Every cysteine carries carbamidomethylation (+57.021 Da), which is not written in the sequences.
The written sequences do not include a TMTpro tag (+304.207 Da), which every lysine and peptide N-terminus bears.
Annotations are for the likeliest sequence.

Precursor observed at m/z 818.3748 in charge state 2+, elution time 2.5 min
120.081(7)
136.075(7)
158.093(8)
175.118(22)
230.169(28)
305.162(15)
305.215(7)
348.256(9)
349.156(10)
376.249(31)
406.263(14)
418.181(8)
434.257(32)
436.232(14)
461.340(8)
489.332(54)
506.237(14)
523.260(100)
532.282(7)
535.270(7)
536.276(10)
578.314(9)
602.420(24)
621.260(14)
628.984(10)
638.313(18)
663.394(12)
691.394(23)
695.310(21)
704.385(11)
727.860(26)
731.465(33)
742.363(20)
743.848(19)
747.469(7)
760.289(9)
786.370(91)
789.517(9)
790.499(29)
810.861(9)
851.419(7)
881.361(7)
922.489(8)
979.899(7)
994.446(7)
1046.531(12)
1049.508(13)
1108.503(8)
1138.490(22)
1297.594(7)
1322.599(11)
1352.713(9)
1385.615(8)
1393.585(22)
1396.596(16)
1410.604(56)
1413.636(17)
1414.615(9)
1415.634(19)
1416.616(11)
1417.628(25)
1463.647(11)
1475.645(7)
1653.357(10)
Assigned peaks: y(1) +R 175.118, y(4) +GGF 436.232, y(5) +S 523.260, b(1) +E 434.257, b(3) +SG 578.314, b(4) +I 691.394, b(5) +C 851.419, y(1)-NH3 158.093, y(2)-NH3 305.162, y(5)-NH3 506.237, y(6)-NH3 621.260, y(8)-CH4SO 881.361, y(9)-CH4SO 994.446, y(11)-CH4SO 1138.490, a(1) 406.263, precursor-CH4SO^2+ 786.370, imm(F) 120.081, cleaved tag 305.215
Assignment: ESGICM[Oxidation]DSGGFR
P(correct): 99%
Modified residues: oxidation on M6
Chemical formula: C60[13C]7H107N17[15N]2O24S2
Calculated mass: 1634.7353 Da
Precursor error: -0.2 ppm
Protein match: Secernin-2 (SCRN2, Q96FV2)
Position in protein: 273-284
Observed mass: 1634.735 Da

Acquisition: Sample source (organism): Homo sapiens. The sample: run type: fraction series; material: spinal cord tissue; extract: high-pH reversed-phase peptide fraction; fraction: 43. Proteolytic enzyme: trypsin. MS2 spectra: HCD, acquired on Orbitrap Astral.